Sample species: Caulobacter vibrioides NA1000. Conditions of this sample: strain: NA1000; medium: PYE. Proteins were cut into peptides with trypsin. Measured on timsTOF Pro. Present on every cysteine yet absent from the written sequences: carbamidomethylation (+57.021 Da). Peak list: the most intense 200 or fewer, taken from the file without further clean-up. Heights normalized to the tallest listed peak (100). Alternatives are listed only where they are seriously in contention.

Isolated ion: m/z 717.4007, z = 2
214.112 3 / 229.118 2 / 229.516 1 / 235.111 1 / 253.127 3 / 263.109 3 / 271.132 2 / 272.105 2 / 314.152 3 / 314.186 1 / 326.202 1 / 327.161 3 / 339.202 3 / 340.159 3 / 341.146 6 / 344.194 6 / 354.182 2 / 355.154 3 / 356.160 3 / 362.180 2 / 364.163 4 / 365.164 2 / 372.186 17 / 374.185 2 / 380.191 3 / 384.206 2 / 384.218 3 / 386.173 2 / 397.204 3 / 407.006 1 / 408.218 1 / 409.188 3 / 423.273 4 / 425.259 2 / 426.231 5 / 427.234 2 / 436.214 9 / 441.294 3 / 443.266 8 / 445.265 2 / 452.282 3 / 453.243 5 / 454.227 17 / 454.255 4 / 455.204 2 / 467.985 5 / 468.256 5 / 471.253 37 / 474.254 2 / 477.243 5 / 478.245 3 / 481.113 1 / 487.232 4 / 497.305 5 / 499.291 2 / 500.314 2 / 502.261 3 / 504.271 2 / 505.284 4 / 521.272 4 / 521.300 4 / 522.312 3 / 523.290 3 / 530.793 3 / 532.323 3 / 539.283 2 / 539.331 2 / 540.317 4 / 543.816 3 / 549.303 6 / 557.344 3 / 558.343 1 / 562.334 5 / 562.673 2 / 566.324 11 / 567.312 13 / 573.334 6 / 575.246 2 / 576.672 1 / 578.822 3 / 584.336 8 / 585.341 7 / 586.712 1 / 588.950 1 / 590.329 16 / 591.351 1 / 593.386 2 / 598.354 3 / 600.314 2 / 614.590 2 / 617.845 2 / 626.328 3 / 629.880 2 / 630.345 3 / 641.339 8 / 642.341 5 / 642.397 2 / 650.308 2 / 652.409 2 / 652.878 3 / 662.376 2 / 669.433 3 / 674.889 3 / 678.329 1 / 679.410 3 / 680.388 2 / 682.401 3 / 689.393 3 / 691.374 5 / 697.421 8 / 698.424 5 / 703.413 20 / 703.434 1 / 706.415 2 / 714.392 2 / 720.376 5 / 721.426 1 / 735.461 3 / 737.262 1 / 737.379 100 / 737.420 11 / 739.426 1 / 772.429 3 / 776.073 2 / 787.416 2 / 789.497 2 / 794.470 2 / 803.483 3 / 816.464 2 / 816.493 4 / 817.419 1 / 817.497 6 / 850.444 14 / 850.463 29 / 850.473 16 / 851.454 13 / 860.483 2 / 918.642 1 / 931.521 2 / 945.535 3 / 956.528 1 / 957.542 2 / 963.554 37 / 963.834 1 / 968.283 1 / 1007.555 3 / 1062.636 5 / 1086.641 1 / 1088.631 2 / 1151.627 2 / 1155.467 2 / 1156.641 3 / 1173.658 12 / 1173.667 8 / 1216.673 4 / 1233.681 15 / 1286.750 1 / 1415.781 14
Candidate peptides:
1. SLGNVIIPHELLE (0.99)
Calculated monoisotopic mass: 1432.7926 Da | Mass error: -4.0 ppm | Intensity explained: 48% | Cleavages seen: 10 of 12 | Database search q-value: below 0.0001 | Protein match: Cysteine--tRNA ligase (cysS, B8GZS3) | Location: 273-285 | Organism: Caulobacter vibrioides | Observed mass: 1432.787 Da | Order taken from the database: S1-L2, G3-N4
Peaks accounted for: 737.38 y6, 850.46 y7, 963.55 y8, 1233.68 y11, 372.19 b4, 471.25 b5, 584.34 b6, 697.42 b7, 794.47 b8, 931.52 b9, 530.79 b10 2+, 1173.67 b11, 1286.75 b12, 945.54 y8-H2O, 1216.67 y11-NH3, 354.18 b4-H2O, 355.15 b4-NH3, 453.24 b5-H2O, 454.23 b5-NH3, 566.32 b6-H2O, 567.31 b6-NH3, 679.41 b7-H2O, 680.39 b7-NH3, 1156.64 b11-NH3, 578.82 b11-NH3 2+, 344.19 a4, 362.18 internal HEL-H2O, 364.16 internal PHE, 380.19 internal HEL, 477.24 internal IPHE, 590.33 internal PHELL, 478.25 internal IPHE isotope, 585.34 b6 isotope, 698.42 b7 isotope